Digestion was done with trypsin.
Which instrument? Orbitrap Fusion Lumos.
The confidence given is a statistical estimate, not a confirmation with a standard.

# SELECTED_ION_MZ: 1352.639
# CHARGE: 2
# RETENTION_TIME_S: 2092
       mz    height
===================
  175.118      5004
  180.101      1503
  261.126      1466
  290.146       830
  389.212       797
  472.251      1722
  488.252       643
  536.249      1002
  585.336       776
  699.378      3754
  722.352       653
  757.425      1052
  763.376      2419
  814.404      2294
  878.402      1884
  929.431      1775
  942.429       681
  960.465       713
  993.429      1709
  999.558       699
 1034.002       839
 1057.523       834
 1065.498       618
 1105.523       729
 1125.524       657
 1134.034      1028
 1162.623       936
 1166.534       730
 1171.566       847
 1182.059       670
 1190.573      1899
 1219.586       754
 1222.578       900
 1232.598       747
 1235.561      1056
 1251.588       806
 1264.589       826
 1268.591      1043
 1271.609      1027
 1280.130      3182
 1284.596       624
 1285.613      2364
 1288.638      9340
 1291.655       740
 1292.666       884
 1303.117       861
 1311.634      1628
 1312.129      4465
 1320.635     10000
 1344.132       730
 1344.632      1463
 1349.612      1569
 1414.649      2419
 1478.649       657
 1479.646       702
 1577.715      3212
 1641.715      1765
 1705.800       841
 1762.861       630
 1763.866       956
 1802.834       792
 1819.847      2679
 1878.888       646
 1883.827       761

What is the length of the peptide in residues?
It contains 23 residues.

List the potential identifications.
{"IM(ox)LGGSFVNKYENNKDDNIM(ox)VDR": 0.99}

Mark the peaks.
1320.635: precursor-CH4SO²⁺, 175.118: y(1), 699.378: y(6)-CH4SO, 1577.715: y(13)-CH4SO, 1819.847: y(15)-CH4SO, 763.376: y(6), 1414.649: y(12)-CH4SO, 1285.613: y(11)-CH4SO, 814.404: y(7)-CH4SO, 1190.573: y(21)-CH4SO²⁺, 878.402: y(7), 929.431: y(8)-CH4SO, 1641.715: y(13), 472.251: y(4)-CH4SO, 993.429: y(8), 1349.612: y(11), 261.126: b(2), 1344.632: precursor-NH3²⁺ M+1, 1235.561: y(10), 757.425: b(8)-CH4SO, 536.249: y(4), 1763.866: b(16)-CH4SO M+1, 1162.623: b(11)-CH4SO, 1222.578: y(21)²⁺, 1171.566: y(10)-CH4SO, 1705.800: y(14)-CH4SO, 1057.523: y(9)-CH4SO, 290.146: y(2), 389.212: y(3), 585.336: y(5)-CH4SO, 1344.132: precursor-NH3²⁺, 1479.646: y(12) M+1, 999.558: b(10)-CH4SO, 942.429: y(15)²⁺, 1478.649: y(12), 722.352: b(7), 488.252: b(5), 1762.861: b(16)-CH4SO, 1065.498: y(17)²⁺

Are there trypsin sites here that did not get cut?
2 (after K10 and K15).

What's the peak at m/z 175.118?
mz=175.118; ion=y(1); description=the last residue (R), charge 1+

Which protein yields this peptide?
TonB-dependent receptor (CTM58_08615, A0A2M8TW07), residues 198 to 220 (other genes whose proteins hold it: 12).

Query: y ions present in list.
y1, y2, y3, y4, y6, y7, y8, y10, y11, y12, y13, y15, y17 and y21.